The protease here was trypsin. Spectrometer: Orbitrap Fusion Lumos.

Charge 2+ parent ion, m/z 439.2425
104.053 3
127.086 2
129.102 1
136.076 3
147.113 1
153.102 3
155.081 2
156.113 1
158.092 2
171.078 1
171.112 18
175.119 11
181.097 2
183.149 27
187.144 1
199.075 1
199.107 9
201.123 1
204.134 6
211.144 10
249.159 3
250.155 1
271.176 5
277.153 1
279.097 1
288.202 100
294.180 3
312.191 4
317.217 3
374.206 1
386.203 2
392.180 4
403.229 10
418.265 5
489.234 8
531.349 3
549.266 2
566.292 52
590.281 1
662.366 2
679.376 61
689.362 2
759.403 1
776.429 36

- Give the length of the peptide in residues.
  Its length is 7 residues.

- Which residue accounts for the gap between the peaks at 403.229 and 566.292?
  The distance between the peaks is 163.063, which fits the residue mass of tyrosine (Y), 163.063.

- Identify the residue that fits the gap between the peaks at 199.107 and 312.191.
  It works out to 113.084, which fits leucine or isoleucine (L/I) (residue mass 113.084).

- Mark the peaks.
  175.119 = y1; 288.202 = y2; 403.229 = y3; 566.292 = y4; 679.376 = y5; 776.429 = y6; 199.107 = b2; 312.191 = b3; 590.281 = b5; 158.092 = y1-NH3; 271.176 = y2-NH3; 386.203 = y3-NH3; 549.266 = y4-NH3; 759.403 = y6-NH3; 181.097 = b2-H2O; 294.180 = b3-H2O; 171.112 = a2; 183.149 = internal-PL-CO; 211.144 = internal-PL; 249.159 = internal-LY-CO; 277.153 = internal-LY; 279.097 = internal-YD; 374.206 = internal-PLY; 392.180 = internal-LYD; 489.234 = internal-PLYD; 136.076 = imm. Y

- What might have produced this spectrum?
  TPLYDLR
Match probability: 99%

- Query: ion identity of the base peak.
  The ion at m/z 288.202 is y2, corresponding to the last 2 residues (LR), charge 1+.